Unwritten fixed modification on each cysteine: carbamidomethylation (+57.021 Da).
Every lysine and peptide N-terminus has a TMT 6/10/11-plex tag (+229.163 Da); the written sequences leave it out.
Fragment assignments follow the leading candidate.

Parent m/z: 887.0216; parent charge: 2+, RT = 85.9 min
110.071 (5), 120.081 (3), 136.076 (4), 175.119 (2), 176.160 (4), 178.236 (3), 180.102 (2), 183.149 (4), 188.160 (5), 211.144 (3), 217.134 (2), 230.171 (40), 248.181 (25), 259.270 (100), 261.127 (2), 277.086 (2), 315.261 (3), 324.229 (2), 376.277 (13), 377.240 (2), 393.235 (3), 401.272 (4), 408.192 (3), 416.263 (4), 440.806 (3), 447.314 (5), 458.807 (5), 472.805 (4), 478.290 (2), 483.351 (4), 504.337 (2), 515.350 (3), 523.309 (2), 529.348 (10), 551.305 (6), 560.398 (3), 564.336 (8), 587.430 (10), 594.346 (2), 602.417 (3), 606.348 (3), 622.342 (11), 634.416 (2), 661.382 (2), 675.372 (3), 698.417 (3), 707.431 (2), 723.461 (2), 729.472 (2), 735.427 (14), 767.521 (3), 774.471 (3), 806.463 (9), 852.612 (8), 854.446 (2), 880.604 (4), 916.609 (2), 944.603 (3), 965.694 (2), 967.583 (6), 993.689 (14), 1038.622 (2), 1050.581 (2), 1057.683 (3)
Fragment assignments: 120.081 (immonium F); 136.076 (immonium Y); 230.171 (intact tag); 376.277 (y1); 393.235 (b1); 408.192 (int(PFY)); 447.314 (y2); 523.309 (a3); 551.305 (b3); 560.398 (y3); 594.346 (a4); 622.342 (b4); 707.431 (a5); 723.461 (y4); 735.427 (b5); 806.463 (b6); 967.583 (y6); 1038.622 (y7); 1050.581 (b8)
Interpretation: YGTALAPFYLAK - near certain
Theoretical neutral mass: 1772.0278 Da | Precursor mass error: +0.5 ppm | Explained intensity: 32% | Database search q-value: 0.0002 | Observed mass: 1772.029 Da | Order not fixed by the main ion series: G2-T3, P7-F8

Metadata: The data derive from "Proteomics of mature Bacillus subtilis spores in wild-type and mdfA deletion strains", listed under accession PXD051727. In terms of species, the sample is from Bacillus subtilis PY79. Experimental condition: strain: PY79; material: mature spores; extract: high pH reversed-phase peptide fraction; fraction: 7. Protease for the digest: trypsin. Recorded on Orbitrap Fusion.